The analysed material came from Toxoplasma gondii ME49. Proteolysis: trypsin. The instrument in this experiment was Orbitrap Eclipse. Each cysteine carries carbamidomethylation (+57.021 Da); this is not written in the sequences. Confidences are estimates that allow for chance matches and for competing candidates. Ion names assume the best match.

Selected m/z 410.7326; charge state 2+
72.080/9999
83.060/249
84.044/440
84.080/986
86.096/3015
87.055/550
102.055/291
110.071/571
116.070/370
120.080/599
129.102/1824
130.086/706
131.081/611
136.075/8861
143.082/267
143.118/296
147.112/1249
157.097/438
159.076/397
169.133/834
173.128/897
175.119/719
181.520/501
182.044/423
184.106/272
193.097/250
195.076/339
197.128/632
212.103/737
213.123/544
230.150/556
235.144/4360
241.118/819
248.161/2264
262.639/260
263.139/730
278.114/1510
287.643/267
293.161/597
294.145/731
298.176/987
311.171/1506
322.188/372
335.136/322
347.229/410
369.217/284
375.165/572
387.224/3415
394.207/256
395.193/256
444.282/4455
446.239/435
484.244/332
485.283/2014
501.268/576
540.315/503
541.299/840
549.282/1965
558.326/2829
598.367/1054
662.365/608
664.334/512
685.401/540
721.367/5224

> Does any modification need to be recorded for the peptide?
No.

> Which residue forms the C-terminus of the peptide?
K, lysine.

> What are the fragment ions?
immonium V at 72.080; immonium Y at 136.075; y4 at 444.282; a2 at 235.144; y5 at 558.326; y2 at 248.161; y1-18 at 129.102; int YN at 278.114; int NPV at 311.171; y1 at 147.112; int PVT at 298.176; immonium K-17 at 84.080; y5-17 at 541.299; int PV-28 at 169.133; int NP at 212.103; b2 at 263.139; y1-17 at 130.086; int PV at 197.128; int YNP at 375.165; y2-18 at 230.150; immonium N at 87.055; y5-18 at 540.315; y3 at 347.229; int NP-28 at 184.106

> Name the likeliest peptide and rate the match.
VYNPVTK (99%)

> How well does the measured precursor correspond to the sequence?
The theoretical value, m/z 410.7318, yields a relative error of +1.9 ppm.

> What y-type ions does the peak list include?
y1, y2, y3, y4 and y5.

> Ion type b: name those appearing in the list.
b2.